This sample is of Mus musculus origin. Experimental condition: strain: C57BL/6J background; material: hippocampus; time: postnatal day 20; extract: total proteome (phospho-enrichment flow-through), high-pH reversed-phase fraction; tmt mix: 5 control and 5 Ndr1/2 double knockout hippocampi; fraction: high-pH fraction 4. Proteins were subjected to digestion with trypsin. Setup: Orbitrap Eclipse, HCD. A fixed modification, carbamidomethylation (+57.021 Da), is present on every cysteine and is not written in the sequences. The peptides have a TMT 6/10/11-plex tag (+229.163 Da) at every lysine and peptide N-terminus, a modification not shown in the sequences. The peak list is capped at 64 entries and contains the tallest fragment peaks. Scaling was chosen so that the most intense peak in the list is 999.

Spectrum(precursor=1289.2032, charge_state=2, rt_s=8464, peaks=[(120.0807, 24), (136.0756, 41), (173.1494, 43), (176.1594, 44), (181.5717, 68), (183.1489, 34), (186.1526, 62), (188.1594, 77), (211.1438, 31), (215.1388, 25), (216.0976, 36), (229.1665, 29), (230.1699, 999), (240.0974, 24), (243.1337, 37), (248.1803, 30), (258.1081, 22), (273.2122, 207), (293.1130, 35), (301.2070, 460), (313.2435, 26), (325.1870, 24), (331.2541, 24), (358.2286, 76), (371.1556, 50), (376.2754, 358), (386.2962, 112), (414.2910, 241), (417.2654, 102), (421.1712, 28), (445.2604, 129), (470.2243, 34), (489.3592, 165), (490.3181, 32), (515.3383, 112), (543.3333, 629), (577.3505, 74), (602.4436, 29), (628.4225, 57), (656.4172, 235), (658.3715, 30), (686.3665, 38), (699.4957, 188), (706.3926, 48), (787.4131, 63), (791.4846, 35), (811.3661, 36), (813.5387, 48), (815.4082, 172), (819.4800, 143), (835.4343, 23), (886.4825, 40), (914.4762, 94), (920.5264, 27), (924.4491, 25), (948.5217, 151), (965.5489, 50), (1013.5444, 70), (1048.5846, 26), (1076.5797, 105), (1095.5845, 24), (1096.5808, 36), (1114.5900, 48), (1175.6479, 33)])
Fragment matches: {"376.2754": "y1+", "489.3592": "y2+", "602.4436": "y3+", "699.4957": "y4+", "813.5387": "y5+", "301.2070": "b1+", "414.2910": "b2+", "543.3333": "b3+", "656.4172": "b4+", "819.4800": "b5+", "948.5217": "b6+", "1076.5797": "b7+", "1175.6479": "b8+", "273.2122": "a1+", "386.2962": "a2+", "515.3383": "a3+", "628.4225": "a4+", "791.4846": "a5+", "920.5264": "a6+", "1048.5846": "a7+", "183.1489": "internal PL-CO", "211.1438": "internal PL", "215.1388": "internal IE-CO", "216.0976": "internal NT", "240.0974": "internal EQ-H2O", "243.1337": "internal IE", "258.1081": "internal EQ", "293.1130": "internal YE", "325.1870": "internal NPL", "421.1712": "internal YEQ", "136.0756": "imm(Y)", "230.1699": "intact tag"}
First choice: AIEIYEQVGANTMDNPLLK
Assignment confidence: 99%
Close rivals: -
Molecular formula: C109[13C]8H191N25[15N]2O35S; Calculated monoisotopic mass: 2576.3926 Da; Share of listed intensity explained: 73%; From protein: Beta-soluble NSF attachment protein (Napb, P28663); Location: 181-199; Protein's organism: Mus musculus; Neutral mass: 2576.392 Da; Order taken from the database: G9-D14